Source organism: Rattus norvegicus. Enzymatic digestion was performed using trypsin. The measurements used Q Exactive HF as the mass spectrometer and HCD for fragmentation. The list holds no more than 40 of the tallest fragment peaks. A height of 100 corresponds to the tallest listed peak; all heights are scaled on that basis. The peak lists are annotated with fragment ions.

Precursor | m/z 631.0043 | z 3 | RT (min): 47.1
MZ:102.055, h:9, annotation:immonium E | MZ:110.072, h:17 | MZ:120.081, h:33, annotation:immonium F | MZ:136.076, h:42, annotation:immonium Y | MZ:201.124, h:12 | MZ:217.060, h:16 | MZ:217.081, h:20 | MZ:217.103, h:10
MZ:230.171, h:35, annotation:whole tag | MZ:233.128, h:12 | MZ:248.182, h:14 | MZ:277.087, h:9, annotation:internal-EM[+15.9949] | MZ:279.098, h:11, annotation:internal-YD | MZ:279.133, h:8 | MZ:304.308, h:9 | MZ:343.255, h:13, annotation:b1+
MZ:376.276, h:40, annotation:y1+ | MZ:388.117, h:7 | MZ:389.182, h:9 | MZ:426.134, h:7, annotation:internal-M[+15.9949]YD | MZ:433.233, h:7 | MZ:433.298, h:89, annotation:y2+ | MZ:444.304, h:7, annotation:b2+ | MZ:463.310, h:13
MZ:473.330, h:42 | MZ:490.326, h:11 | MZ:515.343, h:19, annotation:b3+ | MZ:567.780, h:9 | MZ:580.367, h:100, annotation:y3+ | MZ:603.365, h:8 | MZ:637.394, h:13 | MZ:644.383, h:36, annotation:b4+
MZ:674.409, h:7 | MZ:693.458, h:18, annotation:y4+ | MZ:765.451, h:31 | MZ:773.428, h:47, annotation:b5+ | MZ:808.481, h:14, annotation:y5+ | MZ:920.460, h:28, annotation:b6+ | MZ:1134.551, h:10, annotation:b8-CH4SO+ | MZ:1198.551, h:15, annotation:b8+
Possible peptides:
* [+229.1629]-ITAEEM[+15.9949]YDIFGK[+229.1629] - confident
Chemical formula: C80[13C]8H137N15[15N]2O26S; Theoretical neutral mass: 1889.9850 Da; Precursor mass error: +3.2 ppm; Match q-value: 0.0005; Species: Rattus norvegicus; Observed mass: 1889.991 Da; Order taken from the database: none